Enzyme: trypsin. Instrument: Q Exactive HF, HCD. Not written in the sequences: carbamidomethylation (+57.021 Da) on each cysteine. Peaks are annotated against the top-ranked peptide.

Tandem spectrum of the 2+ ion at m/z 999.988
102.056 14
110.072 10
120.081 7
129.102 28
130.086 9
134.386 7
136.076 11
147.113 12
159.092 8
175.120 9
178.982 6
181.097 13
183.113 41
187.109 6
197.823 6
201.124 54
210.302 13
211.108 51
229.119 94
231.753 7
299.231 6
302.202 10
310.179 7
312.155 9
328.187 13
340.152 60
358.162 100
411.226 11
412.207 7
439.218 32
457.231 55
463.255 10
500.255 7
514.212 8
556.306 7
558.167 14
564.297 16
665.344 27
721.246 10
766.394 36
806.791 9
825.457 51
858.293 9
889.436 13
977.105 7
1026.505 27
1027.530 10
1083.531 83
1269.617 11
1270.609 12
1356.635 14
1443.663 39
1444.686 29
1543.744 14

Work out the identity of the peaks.
102.056 [a1] | 129.102 [y1-H2O] | 130.086 [y1-NH3] | 136.076 [imm(Y)] | 147.113 [y1] | 159.092 [imm(W)] | 187.109 [VS internal] | 201.124 [a2] | 211.108 [b2-H2O] | 229.119 [b2] | 310.179 [VEV-H2O internal] | 328.187 [VEV internal] | 340.152 [b3-H2O] | 358.162 [b3] | 439.218 [b4-H2O] | 457.231 [b4] | 463.255 [y5] | 556.306 [b5] | 564.297 [y6] | 665.344 [y7] | 766.394 [y8] | 1026.505 [y10] | 1083.531 [y11] | 1269.617 [y12] | 1356.635 [y13] | 1443.663 [y14]

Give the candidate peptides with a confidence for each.
  EVEVVSSWGPYTTTSGTAK [99%]

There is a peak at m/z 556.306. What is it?
m/z 556.306 is identified as b5, representing the first 5 residues (EVEVV), charge 1+.

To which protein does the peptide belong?
Calcineurin-like phosphoesterase domain-containing protein (PHATRDRAFT_48680, B7G833), residues 540 to 558.

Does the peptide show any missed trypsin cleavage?
No missed sites.